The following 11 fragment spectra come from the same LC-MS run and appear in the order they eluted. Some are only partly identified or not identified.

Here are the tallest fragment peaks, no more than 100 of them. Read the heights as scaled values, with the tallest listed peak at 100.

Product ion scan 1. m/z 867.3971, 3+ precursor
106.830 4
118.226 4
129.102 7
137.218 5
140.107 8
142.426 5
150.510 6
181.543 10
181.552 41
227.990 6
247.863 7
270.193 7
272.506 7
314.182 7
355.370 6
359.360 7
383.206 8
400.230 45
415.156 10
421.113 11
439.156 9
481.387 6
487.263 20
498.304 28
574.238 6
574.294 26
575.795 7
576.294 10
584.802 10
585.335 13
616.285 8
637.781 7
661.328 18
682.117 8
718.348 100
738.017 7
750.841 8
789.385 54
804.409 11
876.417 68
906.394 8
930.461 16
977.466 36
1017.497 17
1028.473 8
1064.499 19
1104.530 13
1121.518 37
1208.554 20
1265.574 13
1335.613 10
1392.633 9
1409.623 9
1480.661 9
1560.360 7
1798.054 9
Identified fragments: {"314.182": "b3", "383.206": "y4-NH3", "400.230": "y4", "487.263": "y5", "498.304": "b4", "574.294": "y6", "585.335": "b5", "616.285": "b13-NH3++", "661.328": "y7", "718.348": "y8", "789.385": "y9", "876.417": "y10", "930.461": "b9", "977.466": "y11", "1017.497": "b10", "1064.499": "y12", "1104.530": "b11", "1121.518": "y13", "1208.554": "y14", "1265.574": "y15", "1335.613": "b14", "1392.633": "b15", "1409.623": "y17"}
Putative peptide: KNAK(prop)SSGNSSSSGSGSGSTSAGSSSPGAR (probable, 90%)
Elemental formula: C98H166N36O47
Share of listed intensity explained: 68%

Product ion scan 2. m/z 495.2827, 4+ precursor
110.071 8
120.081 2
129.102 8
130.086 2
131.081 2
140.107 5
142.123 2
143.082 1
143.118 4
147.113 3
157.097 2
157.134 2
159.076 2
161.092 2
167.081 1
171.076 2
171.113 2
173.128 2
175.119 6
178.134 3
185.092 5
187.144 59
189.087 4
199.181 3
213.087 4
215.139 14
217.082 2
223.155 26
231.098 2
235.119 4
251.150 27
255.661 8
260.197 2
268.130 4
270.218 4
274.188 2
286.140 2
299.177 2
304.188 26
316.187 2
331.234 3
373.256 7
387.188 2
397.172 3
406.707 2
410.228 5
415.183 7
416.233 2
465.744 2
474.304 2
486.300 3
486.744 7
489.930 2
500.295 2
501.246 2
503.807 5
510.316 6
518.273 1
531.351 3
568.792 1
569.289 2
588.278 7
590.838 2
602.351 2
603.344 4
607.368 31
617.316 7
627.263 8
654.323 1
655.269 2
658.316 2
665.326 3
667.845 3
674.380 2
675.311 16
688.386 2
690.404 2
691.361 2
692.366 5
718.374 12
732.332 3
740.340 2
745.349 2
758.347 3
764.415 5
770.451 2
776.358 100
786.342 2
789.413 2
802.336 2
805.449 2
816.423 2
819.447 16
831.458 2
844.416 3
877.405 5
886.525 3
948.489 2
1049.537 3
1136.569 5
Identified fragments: {"110.071": "H immonium", "129.102": "y1-H2O", "130.086": "y1-NH3", "143.118": "a2", "147.113": "y1", "171.113": "b2", "331.234": "y2", "503.807": "y9++", "531.351": "y4", "603.344": "y16+++", "658.316": "b6", "667.845": "b13++", "745.349": "b7", "816.423": "a8", "844.416": "b8"}
Putative peptide: AVSREDSVKPGAHLTVK(prop)K (possible, 40%)

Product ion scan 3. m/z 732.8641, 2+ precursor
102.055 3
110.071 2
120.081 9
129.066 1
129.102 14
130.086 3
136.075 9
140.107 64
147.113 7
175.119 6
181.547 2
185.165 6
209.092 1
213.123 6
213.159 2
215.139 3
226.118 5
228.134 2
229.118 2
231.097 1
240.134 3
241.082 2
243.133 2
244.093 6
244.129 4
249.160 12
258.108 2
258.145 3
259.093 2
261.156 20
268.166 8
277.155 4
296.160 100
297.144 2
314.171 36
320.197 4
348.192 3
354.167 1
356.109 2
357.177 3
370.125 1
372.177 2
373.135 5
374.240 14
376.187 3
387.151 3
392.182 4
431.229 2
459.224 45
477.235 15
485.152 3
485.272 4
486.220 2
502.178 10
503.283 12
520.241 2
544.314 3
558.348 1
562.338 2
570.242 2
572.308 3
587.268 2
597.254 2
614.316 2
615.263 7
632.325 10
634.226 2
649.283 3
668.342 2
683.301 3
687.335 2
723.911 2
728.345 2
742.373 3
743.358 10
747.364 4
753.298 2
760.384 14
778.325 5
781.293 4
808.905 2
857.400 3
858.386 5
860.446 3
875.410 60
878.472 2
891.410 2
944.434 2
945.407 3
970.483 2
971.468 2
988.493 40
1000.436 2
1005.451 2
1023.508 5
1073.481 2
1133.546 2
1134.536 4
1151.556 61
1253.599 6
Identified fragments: {"102.055": "a1", "129.102": "y1-H2O", "130.086": "y1-NH3", "136.075": "Y immonium", "147.113": "y1", "215.139": "int(EL-CO)", "228.134": "int(LN)", "229.118": "int(ID)", "231.097": "int(EE-CO)", "241.082": "int(EE-H2O)", "243.133": "int(EL)", "244.093": "int(DQ)", "244.129": "y2-NH3", "249.160": "int(YI-CO)", "258.108": "int(QE)", "259.093": "int(EE)", "261.156": "y2", "277.155": "int(YI)", "296.160": "b2-H2O", "297.144": "b2-NH3", "314.171": "b2", "320.197": "int(K(prop)Y-CO)", "348.192": "int(K(prop)Y)", "354.167": "int(EEL-H2O)", "357.177": "int(IDQ)", "372.177": "int(EEL)", "373.135": "int(DQE)", "374.240": "y3", "387.151": "int(QEE)", "392.182": "int(YID)", "459.224": "b3-H2O", "477.235": "b3", "485.272": "y4-H2O", "486.220": "int(IDQE)", "502.178": "int(DQEE)", "503.283": "y4", "520.241": "int(YIDQ)", "572.308": "b4-H2O", "614.316": "y5-H2O", "632.325": "y5", "668.342": "y10++", "687.335": "b5-H2O", "742.373": "y6-H2O", "743.358": "y6-NH3", "760.384": "y6", "857.400": "y7-H2O", "858.386": "y7-NH3", "875.410": "y7", "944.434": "b7-H2O", "970.483": "y8-H2O", "971.468": "y8-NH3", "988.493": "y8", "1073.481": "b8-H2O", "1133.546": "y9-H2O", "1134.536": "y9-NH3", "1151.556": "y9"}
Putative peptide: EK(prop)YIDQEELNK (probable, 90%)
Elemental formula: C64H101N15O24
Share of listed intensity explained: 75%

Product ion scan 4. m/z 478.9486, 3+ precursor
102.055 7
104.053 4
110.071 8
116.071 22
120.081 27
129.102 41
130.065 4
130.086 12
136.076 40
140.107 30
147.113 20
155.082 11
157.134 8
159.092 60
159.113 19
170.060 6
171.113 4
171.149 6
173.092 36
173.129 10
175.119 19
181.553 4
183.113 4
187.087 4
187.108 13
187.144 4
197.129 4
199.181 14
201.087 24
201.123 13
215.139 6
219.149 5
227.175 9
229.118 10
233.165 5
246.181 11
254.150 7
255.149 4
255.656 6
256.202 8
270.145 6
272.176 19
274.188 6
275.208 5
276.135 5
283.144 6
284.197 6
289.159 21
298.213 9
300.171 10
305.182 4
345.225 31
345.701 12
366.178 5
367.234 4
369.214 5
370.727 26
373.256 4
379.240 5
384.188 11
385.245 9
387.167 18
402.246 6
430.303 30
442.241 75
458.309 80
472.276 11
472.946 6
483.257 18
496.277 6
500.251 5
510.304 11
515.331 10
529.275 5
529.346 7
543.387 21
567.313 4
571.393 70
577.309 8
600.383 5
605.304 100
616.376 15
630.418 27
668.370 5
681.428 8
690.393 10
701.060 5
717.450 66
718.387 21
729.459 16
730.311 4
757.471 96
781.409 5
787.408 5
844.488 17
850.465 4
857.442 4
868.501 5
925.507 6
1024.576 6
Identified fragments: {"129.102": "y1-H2O", "130.086": "y1-NH3", "136.076": "Y immonium", "147.113": "y1", "246.181": "y2", "367.234": "int(SLK(prop)-H2O)", "385.245": "int(SLK(prop))", "430.303": "y3", "442.241": "b4", "472.276": "int(SSLK(prop))", "472.946": "precursor-H2O+++", "543.387": "y4", "577.309": "a5", "605.304": "b5", "630.418": "y5", "690.393": "a6", "717.450": "y6", "718.387": "b6", "787.408": "b7-H2O"}
Putative peptide: GRLDYLSSLK(prop)VK (probable, 90%)
Elemental formula: C65H111N17O19
Share of listed intensity explained: 33%

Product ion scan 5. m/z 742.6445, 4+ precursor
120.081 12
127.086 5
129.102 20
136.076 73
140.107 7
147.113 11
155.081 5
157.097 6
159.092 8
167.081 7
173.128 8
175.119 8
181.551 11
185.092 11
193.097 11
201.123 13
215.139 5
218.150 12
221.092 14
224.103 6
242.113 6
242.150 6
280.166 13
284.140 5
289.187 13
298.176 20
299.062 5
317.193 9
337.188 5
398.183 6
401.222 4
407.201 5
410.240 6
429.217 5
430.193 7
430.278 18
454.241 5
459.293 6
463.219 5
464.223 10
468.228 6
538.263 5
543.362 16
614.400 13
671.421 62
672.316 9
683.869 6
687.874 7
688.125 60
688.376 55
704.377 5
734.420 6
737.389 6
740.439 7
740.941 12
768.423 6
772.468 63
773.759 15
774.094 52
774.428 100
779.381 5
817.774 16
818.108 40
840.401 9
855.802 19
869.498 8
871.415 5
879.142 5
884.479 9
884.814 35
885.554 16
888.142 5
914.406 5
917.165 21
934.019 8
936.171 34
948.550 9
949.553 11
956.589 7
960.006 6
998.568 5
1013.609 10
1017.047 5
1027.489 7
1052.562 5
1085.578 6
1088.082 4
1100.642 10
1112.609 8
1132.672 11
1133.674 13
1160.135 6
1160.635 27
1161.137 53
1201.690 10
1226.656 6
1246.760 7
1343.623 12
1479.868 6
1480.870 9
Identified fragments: {"120.081": "F immonium", "129.102": "y1-H2O", "136.076": "Y immonium", "147.113": "y1", "159.092": "W immonium", "193.097": "a2", "201.123": "y2-NH3", "218.150": "y2", "221.092": "b2", "289.187": "y3", "459.293": "y5", "734.420": "y7", "740.439": "y13++", "773.759": "y21+++", "948.550": "y9", "949.553": "y9 13C", "1132.672": "y10", "1133.674": "y10 13C", "1160.135": "y21++", "1479.868": "y13", "1480.870": "y13 13C"}
Putative peptide: YGPSLMPGGNKEAWPHIK(prop)TIFQGIAAK (possible, 40%)

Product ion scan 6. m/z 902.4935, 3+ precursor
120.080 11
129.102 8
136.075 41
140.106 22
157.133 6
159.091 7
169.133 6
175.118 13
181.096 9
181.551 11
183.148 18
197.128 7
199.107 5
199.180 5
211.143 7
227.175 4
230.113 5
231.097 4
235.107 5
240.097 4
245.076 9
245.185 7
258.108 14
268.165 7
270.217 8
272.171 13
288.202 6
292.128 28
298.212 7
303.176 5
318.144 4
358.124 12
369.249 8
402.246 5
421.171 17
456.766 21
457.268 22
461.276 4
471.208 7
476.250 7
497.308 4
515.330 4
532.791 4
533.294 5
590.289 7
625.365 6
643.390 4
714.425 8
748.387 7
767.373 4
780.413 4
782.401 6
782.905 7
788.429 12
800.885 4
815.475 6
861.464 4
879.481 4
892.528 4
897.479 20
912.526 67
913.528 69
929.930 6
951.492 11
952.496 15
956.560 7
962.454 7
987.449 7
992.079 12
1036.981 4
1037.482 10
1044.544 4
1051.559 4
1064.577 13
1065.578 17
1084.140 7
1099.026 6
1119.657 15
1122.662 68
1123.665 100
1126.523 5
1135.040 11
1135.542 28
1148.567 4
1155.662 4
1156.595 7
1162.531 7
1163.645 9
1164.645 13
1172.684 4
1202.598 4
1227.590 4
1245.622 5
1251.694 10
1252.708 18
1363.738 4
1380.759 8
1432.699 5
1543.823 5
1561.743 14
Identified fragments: {"136.075": "Y immonium", "157.133": "a1", "175.118": "y1", "270.217": "a2", "298.212": "b2", "303.176": "y2", "369.249": "b3", "402.246": "y3", "421.171": "int(YQE)", "456.766": "y8++", "457.268": "y8++ 13C", "476.250": "b7++", "497.308": "b4", "515.330": "y4", "532.791": "b8++", "533.294": "b8++ 13C", "625.365": "b5", "643.390": "y5", "714.425": "y6", "788.429": "b6", "815.475": "y7", "897.479": "b14++", "912.526": "y8", "913.528": "y8 13C", "951.492": "b7", "1064.577": "b8", "1122.662": "y10", "1163.645": "b9", "1251.694": "y11"}
Putative peptide: K(prop)LAQQYYLVYQEPIPTAQLVQR (probable, 90%)
Elemental formula: C126H197N31O35
Share of listed intensity explained: 42%

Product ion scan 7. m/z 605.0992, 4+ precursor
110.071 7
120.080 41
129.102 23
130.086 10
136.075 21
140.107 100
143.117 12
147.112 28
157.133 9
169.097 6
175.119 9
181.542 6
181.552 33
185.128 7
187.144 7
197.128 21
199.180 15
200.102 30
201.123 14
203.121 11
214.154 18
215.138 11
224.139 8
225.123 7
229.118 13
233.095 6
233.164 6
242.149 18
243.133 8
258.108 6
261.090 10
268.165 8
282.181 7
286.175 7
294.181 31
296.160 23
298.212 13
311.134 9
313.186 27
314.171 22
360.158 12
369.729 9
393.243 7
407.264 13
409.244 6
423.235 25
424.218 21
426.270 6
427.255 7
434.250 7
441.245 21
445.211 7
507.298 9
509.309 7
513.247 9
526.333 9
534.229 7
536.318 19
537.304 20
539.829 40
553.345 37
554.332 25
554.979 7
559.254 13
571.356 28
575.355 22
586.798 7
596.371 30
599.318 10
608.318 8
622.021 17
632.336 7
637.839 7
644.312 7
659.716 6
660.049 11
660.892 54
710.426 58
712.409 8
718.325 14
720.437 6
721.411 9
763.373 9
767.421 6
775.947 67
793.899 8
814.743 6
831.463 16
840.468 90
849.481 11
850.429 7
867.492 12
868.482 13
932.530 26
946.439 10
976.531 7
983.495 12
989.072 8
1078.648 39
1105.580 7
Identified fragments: {"110.071": "H immonium", "120.080": "F immonium", "129.102": "y1-H2O", "130.086": "y1-NH3", "147.112": "y1", "157.133": "int(LA-CO)", "169.097": "int(PA)", "185.128": "int(LA)", "200.102": "int(AQ)", "201.123": "int(VE-CO)", "214.154": "a2", "215.138": "int(EL-CO)", "224.139": "b2-H2O", "225.123": "b2-NH3", "229.118": "int(VE)", "233.095": "int(EM-CO)", "242.149": "b2", "243.133": "int(EL)", "261.090": "int(EM)", "282.181": "int(PAL)", "286.175": "int(K(prop)E-CO)", "294.181": "y2", "296.160": "b3-NH3", "298.212": "int(IK(prop))", "313.186": "b3", "314.171": "int(K(prop)E)", "360.158": "int(EMV)", "369.729": "b6++", "407.264": "y3", "409.244": "int(IK(prop)E-H2O)", "423.235": "b4-H2O", "424.218": "b4-NH3", "426.270": "int(QIK(prop))", "427.255": "int(IK(prop)E)", "434.250": "b7++", "441.245": "b4", "445.211": "int(K(prop)EM)", "526.333": "a5", "536.318": "b5-H2O", "537.304": "b5-NH3", "539.829": "y9++", "554.332": "b5", "575.355": "y5", "596.371": "y10++", "622.021": "y15+++", "659.716": "y16+++", "660.049": "y16+++ 13C", "660.892": "y11++", "710.426": "y12++", "712.409": "y6", "720.437": "b6-H2O", "775.947": "y13++", "831.463": "y14-H2O++", "840.468": "y14++", "849.481": "b7-H2O", "867.492": "b7", "932.530": "y15++", "989.072": "y16++", "1078.648": "y9"}
Putative peptide: QLAQIK(prop)EMVELPLRHPALFK (probable, 90%)
Elemental formula: C112H185N29O28S
Share of listed intensity explained: 68%

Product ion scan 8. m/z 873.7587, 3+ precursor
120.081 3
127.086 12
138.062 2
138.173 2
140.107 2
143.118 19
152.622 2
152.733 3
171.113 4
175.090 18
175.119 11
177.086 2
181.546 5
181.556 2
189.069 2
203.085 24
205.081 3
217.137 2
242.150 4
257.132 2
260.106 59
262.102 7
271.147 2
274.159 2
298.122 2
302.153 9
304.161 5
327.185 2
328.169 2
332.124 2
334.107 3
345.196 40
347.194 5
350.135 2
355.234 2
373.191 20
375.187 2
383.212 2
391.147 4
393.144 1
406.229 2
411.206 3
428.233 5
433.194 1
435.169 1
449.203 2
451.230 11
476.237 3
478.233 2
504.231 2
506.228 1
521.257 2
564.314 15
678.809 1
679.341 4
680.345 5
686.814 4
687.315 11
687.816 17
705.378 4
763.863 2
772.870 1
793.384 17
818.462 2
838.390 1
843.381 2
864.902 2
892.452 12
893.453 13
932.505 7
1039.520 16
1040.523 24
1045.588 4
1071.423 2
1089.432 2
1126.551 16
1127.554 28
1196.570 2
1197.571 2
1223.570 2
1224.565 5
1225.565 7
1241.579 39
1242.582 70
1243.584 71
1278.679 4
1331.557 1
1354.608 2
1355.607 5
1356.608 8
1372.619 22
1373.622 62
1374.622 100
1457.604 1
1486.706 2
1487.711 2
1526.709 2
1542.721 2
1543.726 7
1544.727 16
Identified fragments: {"564.314": "y10-NH3++", "705.378": "y6", "818.462": "y7", "932.505": "y8", "1045.588": "y9", "1071.423": "b9-H2O", "1089.432": "b9", "1331.557": "b11", "1457.604": "b13-H2O"}
Putative peptide: EGNDLYHEMIESGVINLKDATSK(prop) (unlikely, 30%) / EGNDLYHEMIESGVINLK(prop)DATSK (unlikely, 10%)
These differ only in where the modification sits.

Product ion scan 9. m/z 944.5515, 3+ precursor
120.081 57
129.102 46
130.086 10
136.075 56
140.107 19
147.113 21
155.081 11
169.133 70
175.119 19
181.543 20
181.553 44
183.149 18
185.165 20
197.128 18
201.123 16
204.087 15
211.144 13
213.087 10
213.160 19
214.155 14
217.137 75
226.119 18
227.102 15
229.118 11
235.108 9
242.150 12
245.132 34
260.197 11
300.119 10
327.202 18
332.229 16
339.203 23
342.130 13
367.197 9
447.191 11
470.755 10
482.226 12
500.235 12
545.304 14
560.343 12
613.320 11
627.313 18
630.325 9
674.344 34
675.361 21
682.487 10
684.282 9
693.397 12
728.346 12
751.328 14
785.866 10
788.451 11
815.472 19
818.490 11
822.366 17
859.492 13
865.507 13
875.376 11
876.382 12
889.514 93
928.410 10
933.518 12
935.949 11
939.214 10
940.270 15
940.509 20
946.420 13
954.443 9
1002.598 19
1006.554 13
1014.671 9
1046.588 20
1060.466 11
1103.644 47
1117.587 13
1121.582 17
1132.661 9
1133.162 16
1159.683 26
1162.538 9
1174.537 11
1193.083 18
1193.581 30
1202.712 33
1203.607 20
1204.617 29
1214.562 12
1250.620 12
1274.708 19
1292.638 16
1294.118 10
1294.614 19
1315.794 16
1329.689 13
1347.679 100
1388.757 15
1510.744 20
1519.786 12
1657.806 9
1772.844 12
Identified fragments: {"120.081": "F immonium", "129.102": "y1-H2O", "130.086": "y1-NH3", "147.113": "y1", "185.165": "a2", "213.160": "b2", "260.197": "y2", "327.202": "b3", "630.325": "int(PVSFAQ)", "693.397": "y6", "815.472": "b14++", "818.490": "b7", "889.514": "y8", "933.518": "b8", "1002.598": "y9", "1046.588": "b9", "1103.644": "y10", "1132.661": "y20++", "1133.162": "y20++ 13C", "1159.683": "b10", "1202.712": "y11", "1274.708": "b11", "1315.794": "y12", "1388.757": "b12"}
Putative peptide: LVNLQHLDLLN(deam)NKLVTLPVSFAQLK (probable, 85%) / LVNLQHLDLLNN(deam)KLVTLPVSFAQLK (unlikely, 10%)
These differ only in where the modification sits.
Elemental formula: C131H219N33O36
Share of listed intensity explained: 30%

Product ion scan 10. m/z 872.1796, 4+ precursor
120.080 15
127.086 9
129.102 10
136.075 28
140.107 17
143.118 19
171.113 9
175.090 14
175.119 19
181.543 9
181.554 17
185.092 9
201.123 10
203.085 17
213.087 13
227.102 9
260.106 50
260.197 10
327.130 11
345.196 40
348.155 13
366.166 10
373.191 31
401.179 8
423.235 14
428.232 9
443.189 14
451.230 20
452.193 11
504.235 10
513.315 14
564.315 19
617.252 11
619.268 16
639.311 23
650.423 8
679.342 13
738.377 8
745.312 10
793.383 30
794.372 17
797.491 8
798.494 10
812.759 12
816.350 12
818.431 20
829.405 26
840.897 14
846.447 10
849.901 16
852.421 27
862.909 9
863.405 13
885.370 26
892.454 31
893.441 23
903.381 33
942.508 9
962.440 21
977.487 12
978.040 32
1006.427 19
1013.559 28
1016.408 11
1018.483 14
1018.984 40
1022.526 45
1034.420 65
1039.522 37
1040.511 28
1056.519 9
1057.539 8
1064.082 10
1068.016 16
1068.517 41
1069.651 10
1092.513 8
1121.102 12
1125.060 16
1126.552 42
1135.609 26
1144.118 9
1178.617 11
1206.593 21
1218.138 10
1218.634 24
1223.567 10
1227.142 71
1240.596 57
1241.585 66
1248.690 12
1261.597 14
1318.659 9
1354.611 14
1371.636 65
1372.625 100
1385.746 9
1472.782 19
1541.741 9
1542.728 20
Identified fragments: {"120.080": "F immonium", "175.119": "y1", "327.130": "int(PDN)", "423.235": "y3", "443.189": "b8-NH3++", "639.311": "y5", "738.377": "y6", "818.431": "y22+++", "852.421": "y7", "885.370": "b8-NH3", "978.040": "y17++", "1013.559": "y18++", "1016.408": "b9-NH3", "1022.526": "y9", "1064.082": "y19++", "1121.102": "y20++", "1135.609": "y10", "1178.617": "y21++", "1218.138": "y22-H2O++", "1218.634": "y22-NH3++", "1227.142": "y22++", "1248.690": "y11", "1385.746": "y12", "1472.782": "y13"}
Putative peptide: ERNTDQASMPDNTAAQK(prop)VSHLLGINVTDFTR (likely, 70%)

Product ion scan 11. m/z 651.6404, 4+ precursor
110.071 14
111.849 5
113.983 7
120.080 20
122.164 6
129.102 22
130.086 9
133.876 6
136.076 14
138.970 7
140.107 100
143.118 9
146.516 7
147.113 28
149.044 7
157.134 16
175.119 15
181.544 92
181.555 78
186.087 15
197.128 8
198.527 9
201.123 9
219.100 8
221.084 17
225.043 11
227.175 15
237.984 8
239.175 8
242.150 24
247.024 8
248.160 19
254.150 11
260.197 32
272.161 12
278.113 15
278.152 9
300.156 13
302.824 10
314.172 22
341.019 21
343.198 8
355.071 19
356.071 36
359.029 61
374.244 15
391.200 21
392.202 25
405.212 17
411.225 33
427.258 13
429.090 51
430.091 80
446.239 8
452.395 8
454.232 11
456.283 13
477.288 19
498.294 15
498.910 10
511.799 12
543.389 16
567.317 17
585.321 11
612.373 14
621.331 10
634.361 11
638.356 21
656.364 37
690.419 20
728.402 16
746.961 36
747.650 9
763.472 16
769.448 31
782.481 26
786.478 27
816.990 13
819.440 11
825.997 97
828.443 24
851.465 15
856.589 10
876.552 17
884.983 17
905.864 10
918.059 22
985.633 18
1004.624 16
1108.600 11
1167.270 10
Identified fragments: {"110.071": "H immonium", "129.102": "y1-H2O", "130.086": "y1-NH3", "147.113": "y1", "157.134": "a1", "254.150": "int(LAS-H2O)", "260.197": "y2", "272.161": "int(LAS)", "314.172": "b2", "343.198": "int(K(prop)SA)", "427.258": "b3", "456.283": "int(SALK(prop))", "477.288": "b8++", "498.294": "b4", "511.799": "b9-H2O++", "543.389": "y5", "567.317": "b5-H2O", "585.321": "b5", "612.373": "y17+++", "638.356": "b6-H2O", "656.364": "b6", "690.419": "y13++", "746.961": "y14++", "769.448": "b7", "782.481": "y15++", "816.990": "y16-H2O++", "825.997": "y16++", "856.589": "y8", "918.059": "y17++", "985.633": "y9"}
Putative peptide: K(prop)ELASALK(prop)SALSGHLETVILGLLK (likely, 80%) / (prop)-KELASALK(prop)SALSGHLETVILGLLK (unlikely, 10%)
These differ only in where the modification sits.

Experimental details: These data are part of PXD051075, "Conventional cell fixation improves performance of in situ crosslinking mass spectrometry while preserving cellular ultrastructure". The study covers Escherichia coli and Homo sapiens. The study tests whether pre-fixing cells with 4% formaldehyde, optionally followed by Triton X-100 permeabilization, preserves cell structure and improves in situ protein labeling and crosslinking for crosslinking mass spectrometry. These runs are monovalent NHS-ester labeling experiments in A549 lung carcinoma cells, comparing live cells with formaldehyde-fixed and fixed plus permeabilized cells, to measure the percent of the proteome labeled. The sample: strain: A549; material: cells; treatment: no fixation; dose: 1 mM labeling reagent; time: 30 min labeling; medium: Ham's F-12K with 10% FBS. The peptides result from digestion with trypsin. Run on Orbitrap Eclipse, fragmented with HCD.